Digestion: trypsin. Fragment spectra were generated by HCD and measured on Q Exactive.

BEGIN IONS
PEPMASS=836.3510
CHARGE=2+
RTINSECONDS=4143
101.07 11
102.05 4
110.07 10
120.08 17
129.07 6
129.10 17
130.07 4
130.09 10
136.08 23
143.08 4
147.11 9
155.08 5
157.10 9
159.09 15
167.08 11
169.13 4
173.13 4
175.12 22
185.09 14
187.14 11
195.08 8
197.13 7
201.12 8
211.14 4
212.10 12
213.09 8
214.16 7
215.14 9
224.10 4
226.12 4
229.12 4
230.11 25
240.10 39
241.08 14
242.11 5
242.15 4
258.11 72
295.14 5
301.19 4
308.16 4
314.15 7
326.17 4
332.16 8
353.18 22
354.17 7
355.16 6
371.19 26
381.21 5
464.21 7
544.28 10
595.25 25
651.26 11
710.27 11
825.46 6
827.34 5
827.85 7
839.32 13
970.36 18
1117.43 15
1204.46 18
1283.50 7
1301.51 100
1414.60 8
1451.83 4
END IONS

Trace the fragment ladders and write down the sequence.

The precursor's neutral mass is 1670.687 Da, given m/z 836.3510 and charge 2+.

y fragments, read from the C-terminus, starting with one water and one proton (19.018):
y1 175.12: +156.10 = R
y 464.21: +289.09 = maybe C + W; order not shown
y 595.25: +131.04 = M
y 710.27: +115.02 = D
y 839.32: +129.05 = E
y 970.36: +131.04 = M
y 1117.43: +147.07 = F
y 1204.46: +87.03 = S
y 1301.51: +97.05 = P
y 1414.60: +113.09 = L/I
Step from the last y ion to MH+: 257.09 = maybe E + Q; order not shown

Take a proton (1.007) as the start and read the b series from the N-terminus:
b2 258.11: +257.10 = maybe A + W, or E + Q; order not shown
b3 371.19: +113.08 = L/I

Result: {257.10}LPSFMEDM{289.09}R, incomplete where a mass is shown. L = Leu or Ile.

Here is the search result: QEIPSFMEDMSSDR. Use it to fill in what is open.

257.10: QE, 257.101 by calculation
289.09: SSD, 289.091 by calculation
Total: 1670.692 Da calculated, 1670.687 Da from the precursor.

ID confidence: almost certain
Fragment assignments: 175.12 y1 | 464.21 y4 | 595.25 y5 | 710.27 y6 | 839.32 y7 | 970.36 y8 | 1117.43 y9 | 1204.46 y10 | 1301.51 y11 | 651.26 y11 2+ | 1414.60 y12 | 258.11 b2 | 371.19 b3 | 1283.50 y11-H2O | 240.10 b2-H2O | 241.08 b2-NH3 | 353.18 b3-H2O | 354.17 b3-NH3 | 101.07 a1 | 230.11 a2 | 827.34 precursor-H2O 2+ | 157.10 PS-CO internal | 167.08 PS-H2O internal | 185.09 PS internal | 211.14 IP internal | 314.15 PSF-H2O internal | 332.16 PSF internal | 102.05 imm E | 120.08 imm F